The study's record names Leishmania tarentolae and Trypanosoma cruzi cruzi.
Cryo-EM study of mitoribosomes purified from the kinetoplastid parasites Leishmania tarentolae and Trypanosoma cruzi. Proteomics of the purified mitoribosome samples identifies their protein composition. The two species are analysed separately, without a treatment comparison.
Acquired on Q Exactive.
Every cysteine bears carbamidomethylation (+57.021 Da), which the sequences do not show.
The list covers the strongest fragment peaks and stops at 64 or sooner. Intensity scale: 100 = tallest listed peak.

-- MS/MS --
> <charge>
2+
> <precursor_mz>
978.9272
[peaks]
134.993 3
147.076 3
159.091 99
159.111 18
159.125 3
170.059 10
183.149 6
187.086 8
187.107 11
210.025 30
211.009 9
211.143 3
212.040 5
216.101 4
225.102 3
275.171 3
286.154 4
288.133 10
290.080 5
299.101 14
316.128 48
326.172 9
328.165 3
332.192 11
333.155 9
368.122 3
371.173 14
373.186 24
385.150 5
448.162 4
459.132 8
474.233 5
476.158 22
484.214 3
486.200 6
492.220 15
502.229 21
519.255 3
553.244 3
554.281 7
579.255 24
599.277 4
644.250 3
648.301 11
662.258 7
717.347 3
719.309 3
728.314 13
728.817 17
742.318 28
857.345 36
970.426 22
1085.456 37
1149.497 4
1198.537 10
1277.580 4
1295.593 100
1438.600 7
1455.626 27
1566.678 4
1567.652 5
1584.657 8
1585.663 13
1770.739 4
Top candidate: SVWECPIDIDYSCGGAK (confidence 99%)
PTMs: only the fixed ones | Share of listed intensity explained: 83% | Residues the ladder does not order: S1-V2, G15-K17
Assignments: W immonium 159.091; a2 159.111; int(PI-28) 183.149; b2 187.107; int(PI) 211.143; y3 275.171; int(VW) 286.154; int(WE-28) 288.133; int(EC) 290.080; int(WE) 316.128; int(PID) 326.172; y4 332.192; int(CPI) 371.173; b3 373.186; a4 474.233; int(WEC) 476.158; b4-18 484.214; int(CPID) 486.200; y5 492.220; b4 502.229; int(PIDID) 554.281; y6 579.255; b5-18 644.250; y12^2 648.301; b5 662.258; int(PIDIDY) 717.347; y13-18^2 719.309; y13^2 728.314; y13^2+i 728.817; y7 742.318; y8 857.345; y9 970.426; y10 1085.456; y11 1198.537; y12-18 1277.580; y12 1295.593; y13-17 1438.600; y13 1455.626; y14 1584.657; y14+i 1585.663; y15 1770.739